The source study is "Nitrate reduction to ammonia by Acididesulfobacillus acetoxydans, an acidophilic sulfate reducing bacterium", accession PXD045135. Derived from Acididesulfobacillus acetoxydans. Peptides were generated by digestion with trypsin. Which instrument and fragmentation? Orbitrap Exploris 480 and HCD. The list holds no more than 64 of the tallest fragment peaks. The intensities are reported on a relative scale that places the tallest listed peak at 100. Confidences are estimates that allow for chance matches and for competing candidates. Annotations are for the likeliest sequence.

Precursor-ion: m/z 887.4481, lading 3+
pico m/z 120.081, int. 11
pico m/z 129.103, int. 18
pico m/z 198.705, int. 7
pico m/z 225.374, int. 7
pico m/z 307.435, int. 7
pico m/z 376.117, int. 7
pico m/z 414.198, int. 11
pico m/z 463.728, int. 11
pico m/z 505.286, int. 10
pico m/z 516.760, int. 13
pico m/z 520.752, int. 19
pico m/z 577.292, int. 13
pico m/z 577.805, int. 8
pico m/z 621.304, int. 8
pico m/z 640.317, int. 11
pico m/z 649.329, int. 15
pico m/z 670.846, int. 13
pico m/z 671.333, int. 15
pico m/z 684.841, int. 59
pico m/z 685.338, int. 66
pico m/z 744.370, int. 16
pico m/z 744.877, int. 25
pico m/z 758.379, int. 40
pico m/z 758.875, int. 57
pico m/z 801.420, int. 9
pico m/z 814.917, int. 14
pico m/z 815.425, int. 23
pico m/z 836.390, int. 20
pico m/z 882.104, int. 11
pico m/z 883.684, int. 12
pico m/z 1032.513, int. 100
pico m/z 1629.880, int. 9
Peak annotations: 505.286: y(5); 836.390: y(8); 1032.513: y(10); 516.760: y(10)++; 414.198: b(9)++; 463.728: b(10)++; 520.752: b(12)++; 577.292: b(13)++; 649.329: b(15)++; 684.841: b(16)++; 758.379: b(17)++; 814.917: b(18)++; 129.103: y(1)-H2O; 640.317: b(15)-H2O++; 120.081: imm. F; 685.338: b(16)++ 13C; 758.875: b(17)++ 13C; 815.425: b(18)++ 13C
Ranked matches:
1. KGGAMASSHVGGLSGAFIPVSEDAGMVK [0.90]
Modified residues: none; Chemical formula: C114H186N32O37S2; Monoisotopic mass: 2659.3098 Da; Precursor error: +4.8 ppm; Share of listed intensity explained: 77%; Bond coverage: 10 of 27; Measured neutral mass: 2659.322 Da; Residues whose order the peaks leave open: K1-H9, S14-G15, P19-V20, S21-D23, A24-K28